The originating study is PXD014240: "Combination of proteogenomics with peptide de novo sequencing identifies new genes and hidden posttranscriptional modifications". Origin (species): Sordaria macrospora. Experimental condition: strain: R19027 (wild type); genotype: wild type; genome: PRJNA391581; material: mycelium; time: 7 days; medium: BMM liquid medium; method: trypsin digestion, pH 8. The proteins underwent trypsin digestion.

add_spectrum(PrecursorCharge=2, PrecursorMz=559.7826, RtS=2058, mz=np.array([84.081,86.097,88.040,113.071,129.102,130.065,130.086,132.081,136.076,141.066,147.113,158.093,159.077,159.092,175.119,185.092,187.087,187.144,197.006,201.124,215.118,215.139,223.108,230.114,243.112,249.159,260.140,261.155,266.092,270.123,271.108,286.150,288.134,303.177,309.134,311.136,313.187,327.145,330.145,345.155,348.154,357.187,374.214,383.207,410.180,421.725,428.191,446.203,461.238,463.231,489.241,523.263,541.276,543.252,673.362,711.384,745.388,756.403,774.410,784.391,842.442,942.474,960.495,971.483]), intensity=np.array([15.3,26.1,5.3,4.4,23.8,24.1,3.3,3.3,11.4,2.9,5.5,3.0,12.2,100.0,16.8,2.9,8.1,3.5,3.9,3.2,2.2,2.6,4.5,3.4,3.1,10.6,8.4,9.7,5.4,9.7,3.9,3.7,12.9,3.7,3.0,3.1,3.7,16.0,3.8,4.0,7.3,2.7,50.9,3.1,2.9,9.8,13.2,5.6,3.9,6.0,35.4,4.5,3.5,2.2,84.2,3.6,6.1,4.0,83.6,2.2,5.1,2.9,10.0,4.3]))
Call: GTWTLADAQR [very strong]
PTMs: none; Backbone bonds with an ion: 7 of 9; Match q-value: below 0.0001; Measured neutral mass: 1117.551 Da
Peak assignments:
L/I immonium	86.10
D immonium	88.04
b(2)-H2O+	141.07
y(1)-NH3+	158.09
b(2)+	159.08
W immonium	159.09
y(1)+	175.12
int. TL-CO	187.14
int. TL	215.14
int. TW-CO	260.14
int. TW-H2O	270.12
y(2)-NH3+	286.15
int. TW	288.13
y(2)+	303.18
b(3)-H2O+	327.15
b(3)+	345.16
y(3)-NH3+	357.19
y(3)+	374.21
b(4)-H2O+	428.19
b(4)+	446.20
y(4)+	489.24
b(5)-H2O+	541.28
y(5)-NH3+	543.25
y(6)+	673.36
y(7)-H2O+	756.40
y(7)+	774.41
y(8)-H2O+	942.47
y(8)+	960.50